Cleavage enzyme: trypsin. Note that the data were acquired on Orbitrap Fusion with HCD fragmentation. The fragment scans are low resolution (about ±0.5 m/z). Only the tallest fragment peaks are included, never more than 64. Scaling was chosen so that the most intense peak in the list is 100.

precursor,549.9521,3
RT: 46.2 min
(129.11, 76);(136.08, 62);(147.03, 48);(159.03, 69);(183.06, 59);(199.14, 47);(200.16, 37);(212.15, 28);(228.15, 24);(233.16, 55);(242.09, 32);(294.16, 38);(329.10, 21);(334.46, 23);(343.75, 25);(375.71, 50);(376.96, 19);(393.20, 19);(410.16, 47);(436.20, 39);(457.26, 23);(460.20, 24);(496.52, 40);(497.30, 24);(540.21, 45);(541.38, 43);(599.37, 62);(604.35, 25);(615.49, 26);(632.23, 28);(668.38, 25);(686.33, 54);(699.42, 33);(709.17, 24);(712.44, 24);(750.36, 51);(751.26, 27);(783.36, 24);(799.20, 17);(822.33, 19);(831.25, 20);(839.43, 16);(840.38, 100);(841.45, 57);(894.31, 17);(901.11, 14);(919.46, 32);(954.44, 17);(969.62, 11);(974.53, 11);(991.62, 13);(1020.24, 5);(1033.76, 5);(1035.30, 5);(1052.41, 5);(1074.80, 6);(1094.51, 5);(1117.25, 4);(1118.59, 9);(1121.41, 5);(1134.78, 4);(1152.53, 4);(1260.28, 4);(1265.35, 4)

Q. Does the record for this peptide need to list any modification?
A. Yes, as follows: oxidation on M14.

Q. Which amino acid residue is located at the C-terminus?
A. Lysine (K)

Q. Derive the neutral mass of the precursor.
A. 1646.834 Da = 3 × (m/z − 1.00728).

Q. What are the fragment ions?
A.
y1-H2O+ 129.11
y6+ 750.36
y6++ 375.71
y1+ 147.03
y4+ 540.21
y9++ 496.52
y2+ 294.16
y6+ iso1 751.26
b2+ 228.15
b4+ 457.26
b6++ 329.10
y3+ 393.20
y8+ 894.31
y9+ 991.62
y9-NH3+ 974.53

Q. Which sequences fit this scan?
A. QVQTEAPGSPIFVM[+15.9949]K, 98%

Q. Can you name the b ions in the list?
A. b2, b4 and b6.

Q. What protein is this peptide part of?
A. acetyl-CoA carboxylase (LOC108715603, A0A1L8HZX3), residues 439 to 453.